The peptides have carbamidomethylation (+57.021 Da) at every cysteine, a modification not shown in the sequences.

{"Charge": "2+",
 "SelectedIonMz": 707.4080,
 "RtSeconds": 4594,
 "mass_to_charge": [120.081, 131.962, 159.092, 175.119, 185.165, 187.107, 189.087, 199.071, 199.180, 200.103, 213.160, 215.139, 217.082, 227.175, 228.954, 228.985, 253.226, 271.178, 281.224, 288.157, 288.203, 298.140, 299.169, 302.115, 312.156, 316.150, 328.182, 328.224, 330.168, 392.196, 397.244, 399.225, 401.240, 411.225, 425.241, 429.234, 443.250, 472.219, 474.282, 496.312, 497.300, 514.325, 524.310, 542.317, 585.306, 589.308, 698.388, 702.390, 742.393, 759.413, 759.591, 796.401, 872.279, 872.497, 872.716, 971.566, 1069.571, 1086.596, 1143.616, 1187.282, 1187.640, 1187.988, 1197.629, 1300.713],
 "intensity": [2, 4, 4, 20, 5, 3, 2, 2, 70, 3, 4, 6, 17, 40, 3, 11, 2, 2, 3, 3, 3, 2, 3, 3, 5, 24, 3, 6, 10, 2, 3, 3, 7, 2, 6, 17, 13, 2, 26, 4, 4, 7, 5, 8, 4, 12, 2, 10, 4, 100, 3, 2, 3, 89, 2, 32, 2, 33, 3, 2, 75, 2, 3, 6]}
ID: LLTDVIGLDWIR
Certainty: likely
Matched peaks: W immonium = 159.092 | y1+ = 175.119 | int. VI-CO = 185.165 | int. TD-CO = 189.087 | int. TD-H2O = 199.071 | a2+ = 199.180 | int. VI = 213.160 | int. LT = 215.139 | int. TD = 217.082 | b2+ = 227.175 | y2-NH3+ = 271.178 | y2+ = 288.203 | int. TDV-H2O = 298.140 | int. DW = 302.115 | int. LTD-H2O = 312.156 | int. TDV = 316.150 | b3+ = 328.224 | int. LTD = 330.168 | int. IGLD = 399.225 | b4-H2O+ = 425.241 | int. LTDV = 429.234 | b4+ = 443.250 | int. GLDW = 472.219 | y3+ = 474.282 | a5+ = 514.325 | b5-H2O+ = 524.310 | b5+ = 542.317 | y4+ = 589.308 | y5+ = 702.390 | y6-NH3+ = 742.393 | y6+ = 759.413 | y7+ = 872.497 | y8+ = 971.566 | y9-NH3+ = 1069.571 | y9+ = 1086.596 | y10+ = 1187.640 | y11+ = 1300.713

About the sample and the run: Sample details: organism: Metallosphaera javensis; material: whole cells; treatment: none (host monoculture). The proteins underwent trypsin digestion. Run on Orbitrap Exploris 480, fragmented with HCD.